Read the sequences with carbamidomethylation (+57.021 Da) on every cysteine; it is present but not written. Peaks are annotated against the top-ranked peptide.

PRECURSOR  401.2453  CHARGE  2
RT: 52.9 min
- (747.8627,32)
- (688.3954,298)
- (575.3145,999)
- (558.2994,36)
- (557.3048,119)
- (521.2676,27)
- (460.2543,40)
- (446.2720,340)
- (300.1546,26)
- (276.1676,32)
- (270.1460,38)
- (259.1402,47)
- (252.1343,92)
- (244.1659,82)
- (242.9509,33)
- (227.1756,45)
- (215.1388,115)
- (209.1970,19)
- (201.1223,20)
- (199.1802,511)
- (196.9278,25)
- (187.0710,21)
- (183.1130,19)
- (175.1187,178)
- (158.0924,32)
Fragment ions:
y1 +R	175.1187
y2 +T	276.1676
y4 +GL	446.2720
y5 +E	575.3145
y6 +I	688.3954
b2 +II	227.1756
y1-NH3	158.0924
y2-NH3	259.1402
y5-H2O	557.3048
a2	199.1802
int EG	187.0710
int LT	215.1388
int IEG	300.1546
Top candidate: IIEGLTR (confidence 70%); else ILEGITR (confidence 30%)

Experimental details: Cells filtered onto 0.2 µm filters, proteins extracted in HEPES buffer and digested with trypsin on magnetic beads; nano reverse-phase C18 LC with 220 min gradient on Q Exactive, data-dependent top-15 MS/MS; spectral counting. Sample conditions: organism: Synechococcus sp; material: cells; medium: Aquil synthetic seawater. enzyme=trypsin. Run on Q Exactive.